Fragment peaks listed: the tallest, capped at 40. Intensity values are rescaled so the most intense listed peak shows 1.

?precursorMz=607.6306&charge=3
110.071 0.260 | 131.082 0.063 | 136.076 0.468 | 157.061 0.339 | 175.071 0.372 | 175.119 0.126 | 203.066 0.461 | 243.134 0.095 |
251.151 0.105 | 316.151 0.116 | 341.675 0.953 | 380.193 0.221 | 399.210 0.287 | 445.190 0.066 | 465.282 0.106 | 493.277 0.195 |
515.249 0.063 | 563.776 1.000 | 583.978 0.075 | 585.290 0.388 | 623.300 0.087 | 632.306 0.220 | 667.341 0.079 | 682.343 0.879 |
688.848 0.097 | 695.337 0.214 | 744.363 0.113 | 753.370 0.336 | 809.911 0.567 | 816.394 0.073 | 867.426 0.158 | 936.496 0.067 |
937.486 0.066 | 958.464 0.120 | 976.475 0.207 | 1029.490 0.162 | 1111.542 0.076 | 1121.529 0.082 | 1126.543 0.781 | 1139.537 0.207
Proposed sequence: SDLELHPPSYPWSHR [99%]
Modified residues: none
Elemental formula: C83H117N23O24
Monoisotopic mass: 1819.8642 Da
Mass error: +3.2 ppm
Share of listed intensity explained: 92%
Organism: Homo sapiens
Observed mass: 1819.870 Da
Order taken from the database: P8-S9, S13-H14
Peak annotations: 563.78 y9++ | 341.68 y5++ | 682.34 y5 | 1126.54 y9 | 809.91 y13++ | 136.08 imm. Y | 203.07 b2 | 585.29 y4 | 175.07 a2 | 753.37 y12++ | 399.21 y3 | 110.07 imm. H | 380.19 internal-ELH | 632.31 y10++ | 695.34 b6 | 1139.54 b10 | 976.48 b9 | 493.28 internal-LELH | 1029.49 y8 | 867.43 y14++ | 175.12 y1 | 958.46 b9-H2O | 316.15 b3 | 744.36 y12-H2O++ | 251.15 internal-LH | 688.85 y11++ | 243.13 internal-LE | 623.30 y10-H2O++ | 1121.53 b10-H2O | 667.34 a6 | 1111.54 a10 | 445.19 b4 | 515.25 y8++

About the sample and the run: This sample is of Homo sapiens origin. Conditions of this sample: clinical group: histologically normal; time: adult; material: heart; extract: SDS-PAGE gel protein fractionation; method: gel fractionation, LTQ Orbitrap Velos; fraction: 18. Fragmented by HCD.